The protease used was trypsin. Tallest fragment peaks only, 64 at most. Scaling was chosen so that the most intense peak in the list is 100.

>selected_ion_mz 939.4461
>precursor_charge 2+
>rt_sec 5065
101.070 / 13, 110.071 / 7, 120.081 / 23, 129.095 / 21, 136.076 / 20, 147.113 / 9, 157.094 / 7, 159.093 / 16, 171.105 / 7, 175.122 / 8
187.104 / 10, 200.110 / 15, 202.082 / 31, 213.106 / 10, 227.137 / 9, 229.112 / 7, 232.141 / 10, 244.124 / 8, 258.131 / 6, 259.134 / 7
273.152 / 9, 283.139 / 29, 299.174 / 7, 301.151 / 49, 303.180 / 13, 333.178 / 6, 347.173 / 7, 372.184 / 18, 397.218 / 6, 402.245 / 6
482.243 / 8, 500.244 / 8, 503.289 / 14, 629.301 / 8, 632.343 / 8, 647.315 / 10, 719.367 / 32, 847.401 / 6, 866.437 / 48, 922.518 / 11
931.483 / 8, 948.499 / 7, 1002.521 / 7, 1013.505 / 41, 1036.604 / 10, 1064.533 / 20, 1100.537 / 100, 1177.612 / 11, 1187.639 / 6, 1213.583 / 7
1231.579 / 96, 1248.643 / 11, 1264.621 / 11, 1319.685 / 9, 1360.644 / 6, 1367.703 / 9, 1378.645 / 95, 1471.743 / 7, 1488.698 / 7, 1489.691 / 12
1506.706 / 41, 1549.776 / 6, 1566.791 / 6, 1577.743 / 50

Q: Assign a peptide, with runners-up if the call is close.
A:
- NSVAQFMSFFSETVAGR (0.99)

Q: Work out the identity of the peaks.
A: imm. Q 101.070, imm. F 120.081, b2 202.082, y2 232.141, a3 273.152, b3-H2O 283.139, internal-VAQ 299.174, b3 301.151, y3 303.180, internal-AQF 347.173, b4 372.184, y4 402.245, b5 500.244, y5 503.289, b6-H2O 629.301, y6 632.343, b6 647.315, y7 719.367, y8 866.437, y9 1013.505, y10 1100.537, y11 1231.579, y12-H2O 1360.644, y12 1378.645, y13-H2O 1488.698, y13-NH3 1489.691, y13 1506.706, y14 1577.743

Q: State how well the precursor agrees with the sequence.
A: By calculation the m/z is 939.4462, which means an error of -0.1 ppm.

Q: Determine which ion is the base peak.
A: The ion at m/z 1100.537 is y10, corresponding to the last 10 residues (SFFSETVAGR), charge 1+.

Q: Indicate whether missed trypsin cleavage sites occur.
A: No missed cleavages.

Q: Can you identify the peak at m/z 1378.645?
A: The ion observed at m/z 1378.645 is y12. It represents the last 12 residues (FMSFFSETVAGR), charge 1+.